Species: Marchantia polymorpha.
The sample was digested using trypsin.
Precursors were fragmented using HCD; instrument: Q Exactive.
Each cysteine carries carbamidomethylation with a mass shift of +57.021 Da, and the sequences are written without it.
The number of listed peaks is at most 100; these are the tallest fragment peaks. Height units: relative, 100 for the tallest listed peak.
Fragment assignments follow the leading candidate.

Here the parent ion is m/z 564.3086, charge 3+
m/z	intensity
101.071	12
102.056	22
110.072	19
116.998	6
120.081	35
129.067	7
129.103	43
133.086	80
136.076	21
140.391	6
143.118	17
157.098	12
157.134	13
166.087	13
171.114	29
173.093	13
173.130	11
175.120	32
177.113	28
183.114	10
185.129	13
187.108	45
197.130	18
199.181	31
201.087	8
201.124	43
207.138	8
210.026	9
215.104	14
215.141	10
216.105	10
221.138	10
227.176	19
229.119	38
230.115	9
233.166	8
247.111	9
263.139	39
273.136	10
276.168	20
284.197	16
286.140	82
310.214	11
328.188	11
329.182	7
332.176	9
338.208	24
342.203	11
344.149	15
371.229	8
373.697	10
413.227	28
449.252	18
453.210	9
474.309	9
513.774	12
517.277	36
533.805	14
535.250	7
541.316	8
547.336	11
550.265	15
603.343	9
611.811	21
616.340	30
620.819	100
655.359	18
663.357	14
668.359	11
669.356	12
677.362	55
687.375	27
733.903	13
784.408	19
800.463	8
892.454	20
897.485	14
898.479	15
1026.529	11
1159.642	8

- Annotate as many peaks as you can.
  * 101.071 = immonium Q
* 102.056 = immonium E
* 110.072 = immonium H
* 175.120 = y1
* 197.130 = a2
* 276.168 = y2
* 310.214 = a3
* 328.188 = y5 2+
* 338.208 = b3
* 342.203 = internal-LLD
* 413.227 = y3
* 449.252 = y7 2+
* 513.774 = y8 2+
* 541.316 = y4
* 611.811 = y10-H2O 2+
* 620.819 = y10 2+
* 655.359 = y5
* 668.359 = y11-H2O 2+
* 677.362 = y11 2+
* 733.903 = y12 2+
* 784.408 = y6
* 897.485 = y7
* 1026.529 = y8

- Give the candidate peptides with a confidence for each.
  1) [Gln->pyro-Glu]-QILLDVELENKHTR (99%)

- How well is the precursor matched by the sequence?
  Error in ppm: -0.6 (calculated m/z 564.3089).